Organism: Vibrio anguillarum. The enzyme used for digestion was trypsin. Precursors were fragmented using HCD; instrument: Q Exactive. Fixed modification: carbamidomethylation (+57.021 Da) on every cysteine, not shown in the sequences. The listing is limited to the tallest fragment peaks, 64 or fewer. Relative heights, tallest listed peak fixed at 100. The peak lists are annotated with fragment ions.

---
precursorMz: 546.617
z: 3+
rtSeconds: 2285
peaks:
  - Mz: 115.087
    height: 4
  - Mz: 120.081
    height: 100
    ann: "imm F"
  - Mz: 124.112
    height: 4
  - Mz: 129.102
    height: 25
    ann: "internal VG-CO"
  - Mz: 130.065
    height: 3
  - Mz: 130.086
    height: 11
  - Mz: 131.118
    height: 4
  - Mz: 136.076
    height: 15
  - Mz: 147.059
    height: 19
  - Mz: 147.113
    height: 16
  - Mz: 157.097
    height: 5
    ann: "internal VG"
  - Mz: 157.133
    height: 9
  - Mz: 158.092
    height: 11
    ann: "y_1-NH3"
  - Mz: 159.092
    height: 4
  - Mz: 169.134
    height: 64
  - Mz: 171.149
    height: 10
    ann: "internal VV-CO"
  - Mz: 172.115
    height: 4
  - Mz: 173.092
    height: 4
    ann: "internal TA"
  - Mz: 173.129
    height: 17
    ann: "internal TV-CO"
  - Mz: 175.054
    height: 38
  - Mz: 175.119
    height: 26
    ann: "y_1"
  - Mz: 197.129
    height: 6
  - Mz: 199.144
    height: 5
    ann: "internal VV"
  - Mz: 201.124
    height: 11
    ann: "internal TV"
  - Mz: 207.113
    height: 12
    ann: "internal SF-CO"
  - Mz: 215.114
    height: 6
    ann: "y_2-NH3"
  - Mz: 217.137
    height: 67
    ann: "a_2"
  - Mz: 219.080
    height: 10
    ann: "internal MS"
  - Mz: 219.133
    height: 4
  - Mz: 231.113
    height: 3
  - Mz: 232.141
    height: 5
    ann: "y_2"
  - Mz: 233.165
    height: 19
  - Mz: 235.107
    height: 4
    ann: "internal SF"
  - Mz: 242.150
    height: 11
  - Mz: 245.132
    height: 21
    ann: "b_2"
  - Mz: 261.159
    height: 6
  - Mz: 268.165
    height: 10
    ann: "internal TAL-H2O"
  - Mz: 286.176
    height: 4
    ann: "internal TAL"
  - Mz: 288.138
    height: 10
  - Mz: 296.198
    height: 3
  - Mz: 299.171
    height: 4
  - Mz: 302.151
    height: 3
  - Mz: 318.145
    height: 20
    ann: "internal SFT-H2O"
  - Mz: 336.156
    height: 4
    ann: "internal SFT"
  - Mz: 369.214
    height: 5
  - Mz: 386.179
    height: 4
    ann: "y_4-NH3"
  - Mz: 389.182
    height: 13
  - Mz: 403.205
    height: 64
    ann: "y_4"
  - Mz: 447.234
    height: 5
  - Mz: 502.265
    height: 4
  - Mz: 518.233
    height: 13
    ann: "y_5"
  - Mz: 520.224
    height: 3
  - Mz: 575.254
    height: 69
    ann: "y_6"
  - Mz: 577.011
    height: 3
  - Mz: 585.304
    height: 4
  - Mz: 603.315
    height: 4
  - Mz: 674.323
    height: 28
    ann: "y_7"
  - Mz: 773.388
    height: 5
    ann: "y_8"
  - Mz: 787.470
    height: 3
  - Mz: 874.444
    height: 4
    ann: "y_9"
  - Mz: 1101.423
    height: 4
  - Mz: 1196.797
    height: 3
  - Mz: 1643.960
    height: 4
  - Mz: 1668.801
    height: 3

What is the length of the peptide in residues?
Residues: 16.

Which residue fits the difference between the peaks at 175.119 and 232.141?
The gap amounts to 57.022; the matching residue is glycine (G) at residue mass 57.021.

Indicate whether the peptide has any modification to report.
No modifications to list.

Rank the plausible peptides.
1. IMSFTALTVVGDGNGR: near certain

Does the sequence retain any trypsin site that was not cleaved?
No.